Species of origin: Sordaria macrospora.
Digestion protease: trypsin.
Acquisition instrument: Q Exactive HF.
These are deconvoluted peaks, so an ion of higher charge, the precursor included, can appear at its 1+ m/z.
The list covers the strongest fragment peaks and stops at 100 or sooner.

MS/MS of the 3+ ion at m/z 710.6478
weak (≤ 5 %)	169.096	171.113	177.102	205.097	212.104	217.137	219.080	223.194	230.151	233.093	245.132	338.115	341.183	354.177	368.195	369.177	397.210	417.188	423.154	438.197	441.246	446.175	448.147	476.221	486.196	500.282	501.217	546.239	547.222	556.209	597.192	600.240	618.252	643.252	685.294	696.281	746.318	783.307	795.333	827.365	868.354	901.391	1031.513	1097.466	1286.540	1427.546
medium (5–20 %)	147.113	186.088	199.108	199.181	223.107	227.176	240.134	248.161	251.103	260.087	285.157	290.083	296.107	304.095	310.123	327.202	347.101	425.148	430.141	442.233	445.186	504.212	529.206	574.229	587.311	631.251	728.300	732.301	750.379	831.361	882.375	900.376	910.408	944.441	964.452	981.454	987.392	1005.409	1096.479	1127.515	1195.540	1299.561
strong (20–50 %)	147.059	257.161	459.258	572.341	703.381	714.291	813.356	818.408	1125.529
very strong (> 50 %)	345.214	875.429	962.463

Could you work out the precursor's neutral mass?
2128.922 Da, the result of (m/z minus 1.00728) times 3.

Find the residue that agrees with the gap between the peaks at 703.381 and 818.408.
A residue mass of 115.027, that of aspartate (D), matches the observed gap of 115.027.

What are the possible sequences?
  AGGVC(cam)EGTVC(pam)YSGDMLNPTK - 0.90

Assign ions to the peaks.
{"345.214": "y3", "962.463": "y9", "875.429": "y8", "459.258": "y4", "1125.529": "y10", "703.381": "y6", "813.356": "b9-H2O", "714.291": "b8-H2O", "572.341": "y5", "818.408": "y7", "257.161": "a4", "442.233": "y4-NH3", "248.161": "y2", "310.123": "internal-C(pam)Y-CO", "186.088": "b3", "285.157": "b4", "732.301": "b8", "1299.561": "y11", "147.113": "y1", "327.202": "y3-H2O", "831.361": "b9", "290.083": "internal-C(cam)E", "260.087": "internal-SGD", "347.101": "internal-C(cam)EG", "251.103": "internal-YS", "1005.409": "b10", "445.186": "b5", "223.107": "internal-YS-CO", "574.229": "b6", "199.108": "internal-PT", "425.148": "internal-C(pam)YS", "304.095": "internal-GDM", "631.251": "b7", "417.188": "a5", "441.246": "y4-H2O", "230.151": "y2-H2O", "233.093": "internal-YS-H2O", "338.115": "internal-C(pam)Y", "423.154": "internal-YSGD", "212.104": "internal-NP", "448.147": "internal-C(cam)EGT", "171.113": "internal-PT-CO", "217.137": "internal-ML-CO", "245.132": "internal-ML", "1427.546": "b14"}

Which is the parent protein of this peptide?
Pyruvate carboxylase (SMACR_05967, A0A8S8ZUM7), residues 669 to 688.